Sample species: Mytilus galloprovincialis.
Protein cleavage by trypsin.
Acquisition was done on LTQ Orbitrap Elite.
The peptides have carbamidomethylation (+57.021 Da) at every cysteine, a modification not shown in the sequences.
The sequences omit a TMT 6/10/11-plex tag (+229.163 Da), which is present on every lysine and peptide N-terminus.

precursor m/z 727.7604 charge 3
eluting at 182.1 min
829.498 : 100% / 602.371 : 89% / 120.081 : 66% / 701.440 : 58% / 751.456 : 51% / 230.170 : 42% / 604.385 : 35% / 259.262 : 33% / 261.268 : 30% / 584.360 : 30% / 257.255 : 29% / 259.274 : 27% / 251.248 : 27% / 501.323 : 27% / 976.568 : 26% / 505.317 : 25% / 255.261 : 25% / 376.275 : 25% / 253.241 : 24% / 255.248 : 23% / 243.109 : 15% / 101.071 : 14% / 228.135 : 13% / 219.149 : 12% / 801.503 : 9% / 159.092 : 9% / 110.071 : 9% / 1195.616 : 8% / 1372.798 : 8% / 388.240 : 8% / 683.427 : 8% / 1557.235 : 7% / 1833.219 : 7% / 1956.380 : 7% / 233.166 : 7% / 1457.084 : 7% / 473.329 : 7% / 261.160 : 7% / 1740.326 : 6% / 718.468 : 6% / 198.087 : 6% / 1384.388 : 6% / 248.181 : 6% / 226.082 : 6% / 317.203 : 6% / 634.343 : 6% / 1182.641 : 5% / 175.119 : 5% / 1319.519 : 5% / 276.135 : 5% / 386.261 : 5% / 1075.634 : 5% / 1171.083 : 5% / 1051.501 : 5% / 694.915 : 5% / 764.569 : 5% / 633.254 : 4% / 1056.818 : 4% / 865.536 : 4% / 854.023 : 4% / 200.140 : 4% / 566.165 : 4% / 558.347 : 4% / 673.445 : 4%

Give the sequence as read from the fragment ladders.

The precursor ion (m/z 727.7604, charge 3+) has a neutral mass of 2180.259 Da.

y-ion ladder, read starting at the C-terminus, from H2O plus a proton (19.018):
y1 376.275: +357.257 = K(+229.16)
y2 505.317: +129.042 = E
y3 604.385: +99.068 = V
y4 751.456: +147.071 = F
What remains between the final y ion and the whole peptide (MH+)? 1429.81 = unidentified residues

Beginning at a proton (1.007), read the b ions from the N-terminus:
b1 317.203: +316.196 = S with the terminal +229.16
b2 388.240: +71.037 = A
b3 501.323: +113.083 = L/I
b4 602.371: +101.048 = T
b5 701.440: +99.069 = V
b6 829.498: +128.058 = Q
b7 976.568: +147.070 = F
b8 1075.634: +99.066 = V

From b 1075.634, y 751.456 and the neutral mass: 355.18 = unidentified residues

Reading, N- to C-terminus: SALTVQFV<gap 355.18>FVEK (unresolved stretches are given as masses). L is written for L/I.

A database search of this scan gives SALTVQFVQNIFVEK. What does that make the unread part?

355.18: QNI, 355.186 by calculation
Calculated mass 2180.261 Da; observed 2180.259 Da.

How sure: 99%
Assigned peaks:
101.071 immonium Q
120.081 immonium F
200.140 internal VQ-CO
228.135 internal VQ
230.170 tag ion
233.166 internal IF-CO
243.109 internal QN
261.160 internal IF
276.135 internal QF
317.203 b1
376.275 y1
388.240 b2
473.329 a3
501.323 b3
505.317 y2
584.360 b4-H2O
602.371 b4
604.385 y3
673.445 a5
683.427 b5-H2O
701.440 b5
751.456 y4
801.503 a6
829.498 b6
976.568 b7
1075.634 b8